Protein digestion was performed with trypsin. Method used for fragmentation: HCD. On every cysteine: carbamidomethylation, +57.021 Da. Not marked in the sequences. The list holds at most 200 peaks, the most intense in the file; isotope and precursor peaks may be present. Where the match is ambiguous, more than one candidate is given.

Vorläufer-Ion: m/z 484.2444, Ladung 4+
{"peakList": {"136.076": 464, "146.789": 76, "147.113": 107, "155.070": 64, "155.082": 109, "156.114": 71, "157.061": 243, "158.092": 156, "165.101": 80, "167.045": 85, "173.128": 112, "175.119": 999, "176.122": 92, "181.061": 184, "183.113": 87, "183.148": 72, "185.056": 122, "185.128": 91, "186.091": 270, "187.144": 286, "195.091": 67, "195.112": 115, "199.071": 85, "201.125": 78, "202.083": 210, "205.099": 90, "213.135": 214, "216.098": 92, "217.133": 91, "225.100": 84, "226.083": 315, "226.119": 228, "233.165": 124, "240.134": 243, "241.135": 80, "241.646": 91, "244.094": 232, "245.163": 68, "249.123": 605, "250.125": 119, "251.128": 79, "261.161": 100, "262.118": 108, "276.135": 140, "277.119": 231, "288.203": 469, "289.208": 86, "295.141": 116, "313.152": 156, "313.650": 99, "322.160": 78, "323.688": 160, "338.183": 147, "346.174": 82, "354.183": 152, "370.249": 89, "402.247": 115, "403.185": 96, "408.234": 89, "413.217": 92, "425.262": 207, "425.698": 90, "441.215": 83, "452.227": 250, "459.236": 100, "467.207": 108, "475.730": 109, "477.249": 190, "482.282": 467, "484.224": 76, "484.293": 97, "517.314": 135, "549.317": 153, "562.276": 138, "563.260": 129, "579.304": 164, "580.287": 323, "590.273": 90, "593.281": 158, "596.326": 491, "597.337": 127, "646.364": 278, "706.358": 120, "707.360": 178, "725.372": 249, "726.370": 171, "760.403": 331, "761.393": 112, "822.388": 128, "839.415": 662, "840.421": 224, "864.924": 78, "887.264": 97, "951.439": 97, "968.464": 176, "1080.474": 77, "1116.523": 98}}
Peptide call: SNKFQTLFENENGHIR
Confidence in the match: firm
Chemical formula: C84H128N26O27 | Precursor mass error: +2.2 ppm | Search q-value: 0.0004 | Residues whose order the peaks leave open: S1-N2, K3-F4, Q5-T6, L7-F8
Fragment annotation: 175.119 -> y(1), 288.203 -> y(2), 425.262 -> y(3), 213.135 -> y(3)++, 482.282 -> y(4), 241.646 -> y(4)++, 596.326 -> y(5), 725.372 -> y(6), 839.415 -> y(7), 968.464 -> y(8), 202.083 -> b(2), 477.249 -> b(4), 706.358 -> b(6), 158.092 -> y(1)-NH3, 408.234 -> y(3)-NH3, 579.304 -> y(5)-NH3, 707.360 -> y(6)-H2O, 354.183 -> y(6)-H2O++, 822.388 -> y(7)-NH3, 951.439 -> y(8)-NH3, 475.730 -> y(8)-H2O++, 185.056 -> b(2)-NH3, 313.152 -> b(3)-NH3, 459.236 -> b(4)-H2O, 176.122 -> y(1) 13C, 289.208 -> y(2) 13C, 726.370 -> y(6) 13C, 840.421 -> y(7) 13C